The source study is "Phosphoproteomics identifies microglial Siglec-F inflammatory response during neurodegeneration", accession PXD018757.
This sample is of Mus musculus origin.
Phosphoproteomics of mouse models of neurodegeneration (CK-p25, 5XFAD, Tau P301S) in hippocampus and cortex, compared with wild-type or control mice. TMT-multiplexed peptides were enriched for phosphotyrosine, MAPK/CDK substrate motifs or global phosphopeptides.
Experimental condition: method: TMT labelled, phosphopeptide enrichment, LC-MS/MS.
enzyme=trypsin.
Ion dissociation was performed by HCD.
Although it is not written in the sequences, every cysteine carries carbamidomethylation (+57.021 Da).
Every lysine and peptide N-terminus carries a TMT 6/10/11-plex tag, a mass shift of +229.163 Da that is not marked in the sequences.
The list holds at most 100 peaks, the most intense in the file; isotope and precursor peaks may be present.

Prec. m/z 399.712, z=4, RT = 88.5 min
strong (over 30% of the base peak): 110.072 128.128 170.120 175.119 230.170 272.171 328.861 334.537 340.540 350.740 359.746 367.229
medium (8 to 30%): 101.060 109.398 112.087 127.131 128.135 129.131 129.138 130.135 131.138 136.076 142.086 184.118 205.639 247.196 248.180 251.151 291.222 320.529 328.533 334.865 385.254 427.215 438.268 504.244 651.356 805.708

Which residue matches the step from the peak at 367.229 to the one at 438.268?
Spacing 71.039 -> alanine (A), residue mass 71.037.

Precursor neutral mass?
The neutral mass is 1594.819 Da, from (m/z − 1.00728) × 4.

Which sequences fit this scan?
{"HALGGS(ph)LEHLPR": "99%"}

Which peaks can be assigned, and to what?
110.07: imm(H), 112.09: imm(R-NH3), 127.13: reporter ion, 128.13: reporter ion, 128.14: reporter ion, 129.13: reporter ion, 129.14: reporter ion, 130.14: reporter ion, 131.14: reporter ion, 175.12: y(1), 184.12: b(1)++, 230.17: whole tag, 272.17: y(2), 367.23: b(1), 385.25: y(3), 438.27: b(2), 651.36: y(5)

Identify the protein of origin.
Coiled-coil domain-containing protein 85A (Ccdc85a, Q5SP85), residues 337 to 348.

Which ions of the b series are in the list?
b1 and b2.

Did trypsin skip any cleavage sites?
No, none.

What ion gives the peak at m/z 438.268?
m/z 438.268 represents b(2), namely the first 2 residues (HA), charge 1+.